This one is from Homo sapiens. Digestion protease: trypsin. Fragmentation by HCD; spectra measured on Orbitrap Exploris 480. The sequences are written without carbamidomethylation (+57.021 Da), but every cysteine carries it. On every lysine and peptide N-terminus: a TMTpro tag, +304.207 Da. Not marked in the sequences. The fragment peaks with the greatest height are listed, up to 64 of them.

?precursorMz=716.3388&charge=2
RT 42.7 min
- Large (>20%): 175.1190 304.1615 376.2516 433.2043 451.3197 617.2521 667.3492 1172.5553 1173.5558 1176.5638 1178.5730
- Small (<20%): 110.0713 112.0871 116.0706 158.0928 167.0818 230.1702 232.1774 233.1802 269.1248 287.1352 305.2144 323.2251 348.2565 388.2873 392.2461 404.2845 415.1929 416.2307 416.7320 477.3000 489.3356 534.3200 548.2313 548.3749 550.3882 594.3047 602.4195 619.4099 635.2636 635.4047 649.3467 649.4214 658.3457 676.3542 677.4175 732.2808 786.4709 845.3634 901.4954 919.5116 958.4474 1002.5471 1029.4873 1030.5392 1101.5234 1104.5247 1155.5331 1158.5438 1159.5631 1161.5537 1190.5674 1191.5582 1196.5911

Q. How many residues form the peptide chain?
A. Its length is 9 residues.

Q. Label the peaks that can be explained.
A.
175.1190 → y1
304.1615 → y2
433.2043 → y3
548.2313 → y4
376.2516 → b1
489.3356 → b2
602.4195 → b3
158.0928 → y1-NH3
287.1352 → y2-NH3
415.1929 → y3-H2O
617.2521 → y5-H3PO4
732.2808 → y6-H3PO4
845.3634 → y7-H3PO4
958.4474 → y8-H3PO4
786.4709 → b5-H3PO4
901.4954 → b6-H3PO4
1030.5392 → b7-H3PO4
348.2565 → a1
667.3492 → parent-H3PO4++
112.0871 → imm R-NH3
305.2144 → cleaved tag

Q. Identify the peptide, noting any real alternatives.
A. ALLDS[+79.9663]DEER [confident, 99%]

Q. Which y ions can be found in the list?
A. y1, y2, y3 and y4.

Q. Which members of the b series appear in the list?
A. b1, b2 and b3.

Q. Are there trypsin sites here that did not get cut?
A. None were missed.